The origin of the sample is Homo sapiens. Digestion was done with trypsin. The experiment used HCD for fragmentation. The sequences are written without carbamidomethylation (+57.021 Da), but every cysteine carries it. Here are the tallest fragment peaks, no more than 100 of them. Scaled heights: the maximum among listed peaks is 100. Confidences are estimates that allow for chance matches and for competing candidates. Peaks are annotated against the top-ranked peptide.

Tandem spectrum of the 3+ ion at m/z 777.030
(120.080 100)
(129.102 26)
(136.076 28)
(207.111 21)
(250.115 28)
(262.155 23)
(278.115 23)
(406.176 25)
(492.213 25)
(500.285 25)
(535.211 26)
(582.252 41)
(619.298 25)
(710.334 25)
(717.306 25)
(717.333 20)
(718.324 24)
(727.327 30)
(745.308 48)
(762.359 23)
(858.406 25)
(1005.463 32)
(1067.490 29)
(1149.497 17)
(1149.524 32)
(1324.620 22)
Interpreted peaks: y4+ (582.25), y5+ +Y (745.31), y6+ +L (858.41), y7+ +F (1005.46), y9+ +GS (1149.52), b2+ +NY (278.12), b3+ +Q (406.18), b4+ +E (535.21), b9+ (1067.49), b11++ +LG (619.30), b12+ +S (1324.62), b6-NH3+ (717.33), b13-H2O++ (727.33), a2+ (250.12), internal YQEA (492.21), Imm-F (120.08), Imm-Y (136.08)
Rank 1: NYQEAKDAFLGSFLYEYS[Formyl]R (confidence 0.80) or none of these (confidence 0.20)
Observed mass: 2328.068 Da